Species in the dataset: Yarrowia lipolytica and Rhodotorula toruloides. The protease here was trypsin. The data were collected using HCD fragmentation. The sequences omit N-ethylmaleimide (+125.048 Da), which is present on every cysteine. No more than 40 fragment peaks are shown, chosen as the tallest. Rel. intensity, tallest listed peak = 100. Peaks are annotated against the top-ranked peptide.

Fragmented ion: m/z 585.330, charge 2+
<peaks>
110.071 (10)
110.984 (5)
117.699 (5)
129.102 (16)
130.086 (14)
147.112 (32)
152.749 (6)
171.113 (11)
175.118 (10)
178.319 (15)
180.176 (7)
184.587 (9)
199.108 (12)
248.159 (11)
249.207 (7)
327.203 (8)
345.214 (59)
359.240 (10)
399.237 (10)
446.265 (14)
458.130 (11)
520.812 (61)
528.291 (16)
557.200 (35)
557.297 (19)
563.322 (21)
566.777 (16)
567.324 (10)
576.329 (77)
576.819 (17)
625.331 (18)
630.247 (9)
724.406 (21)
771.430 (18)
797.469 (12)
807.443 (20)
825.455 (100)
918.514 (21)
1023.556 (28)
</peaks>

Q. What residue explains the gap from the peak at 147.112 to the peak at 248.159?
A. It works out to 101.047, which fits threonine (T) (residue mass 101.048).

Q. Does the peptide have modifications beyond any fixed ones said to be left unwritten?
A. No, nothing to report.

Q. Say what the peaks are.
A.
mz,ion
147.11,y1 +K
248.16,y2 +T
345.21,y3 +P
446.27,y4 +T
771.43,y7 +PEV
520.81,y9++ +IR
399.24,b3 +EIR
625.33,b5 +PE
724.41,b6 +V
825.46,b7 +T
1023.56,b9 +PT
129.10,y1-H2O
130.09,y1-NH3
327.20,y3-H2O
807.44,b7-H2O
576.33,parent-H2O++
576.82,parent-NH3++
171.11,internal-TP-CO
199.11,internal-TP

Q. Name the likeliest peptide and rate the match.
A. EIRPEVTPTK (prob. 0.99)

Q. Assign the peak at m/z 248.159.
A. m/z 248.159, ion y2, the last 2 residues (TK), charge 1+.

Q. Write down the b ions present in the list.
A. b3, b5, b6, b7 and b9.

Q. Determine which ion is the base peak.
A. m/z 825.455 corresponds to b7, i.e. the first 7 residues (EIRPEVT), charge 1+.

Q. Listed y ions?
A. y1, y2, y3, y4, y7 and y9.